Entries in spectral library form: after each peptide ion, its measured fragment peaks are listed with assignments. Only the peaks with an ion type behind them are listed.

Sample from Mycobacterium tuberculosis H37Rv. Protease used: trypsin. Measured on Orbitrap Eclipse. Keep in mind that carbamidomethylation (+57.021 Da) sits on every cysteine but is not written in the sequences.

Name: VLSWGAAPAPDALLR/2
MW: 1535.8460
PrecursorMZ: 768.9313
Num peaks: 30
159.092 9 imm. W
175.119 3 y1
185.165 8 a2
201.123 1 int. LS
213.160 6 b2
244.108 2 int. WG
246.124 5 int. SW-CO
274.119 4 int. SW
282.182 3 b3-H2O
288.203 1 y2
300.193 5 b3
313.131 1 int. SWG-H2O
315.146 5 int. WGA
331.141 5 int. SWG
386.185 2 int. WGAA
402.178 3 int. SWGA
426.752 2 y8++
468.261 2 b4-H2O
472.325 10 y4
525.281 1 b5-H2O
596.320 2 b6-H2O
684.405 7 y6
755.441 3 y7
835.469 2 y8-NH3
852.495 100 y8
923.532 28 y9
994.568 15 y10
1051.589 39 y11
1237.668 6 y12
1324.700 8 y13
Est. probability: 0.99

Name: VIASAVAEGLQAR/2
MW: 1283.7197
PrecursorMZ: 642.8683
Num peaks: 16
175.119 21 y1
185.165 69 a2
213.160 34 b2
284.197 10 b3
329.183 12 int. ASAV
353.218 10 b4-H2O
424.256 6 b5-H2O
442.266 7 b5
544.321 34 y5
673.365 25 y6
744.404 75 y7
843.469 52 y8
914.507 30 y9
1001.540 47 y10
1054.560 9 y11-H2O
1072.576 100 y11
Est. probability: 0.99

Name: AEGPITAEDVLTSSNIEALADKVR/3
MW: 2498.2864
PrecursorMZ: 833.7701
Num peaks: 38
127.086 27 int. GP-CO
155.081 49 int. GP
173.092 41 a2
175.119 23 y1
183.149 48 int. PI-CO
201.088 22 b2
211.144 14 int. PI
258.109 18 b3
268.166 27 int. GPI
316.115 22 int. AED
369.216 16 int. GPIT
402.284 36 y3
417.162 16 int. TAED
440.252 35 a5
468.248 18 b5
517.308 20 y4
551.280 14 b6-H2O
569.293 14 b6
588.348 53 y5
651.853 18 y12++
701.430 37 y6
702.388 20 y13++
758.919 29 y14++
772.470 59 y7
808.453 22 y15++
865.972 30 y16++
901.512 100 y8
930.492 54 y17++
966.013 64 y18++
1007.534 15 y19-H2O++
1014.595 35 y9
1016.534 71 y19++
1128.631 38 y10
1150.115 17 y22++
1215.670 43 y11
1302.706 62 y12
1403.746 60 y13
1516.835 19 y14
Est. probability: 0.99

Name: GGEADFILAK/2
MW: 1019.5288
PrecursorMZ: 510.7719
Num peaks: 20
115.050 31 b2
120.081 51 imm. F
129.102 21 y1-H2O
130.086 14 y1-NH3
147.113 27 y1
200.140 9 y2-H2O
216.098 8 a3
218.150 50 y2
244.093 41 b3
331.235 68 y3
334.142 22 int. ADF
376.187 21 int. DFI
444.319 35 y4
447.225 27 int. ADFI
489.270 10 int. DFIL
591.389 44 y5
706.416 82 y6
777.452 100 y7
888.484 10 y8-H2O
906.496 10 y8
Est. probability: 0.99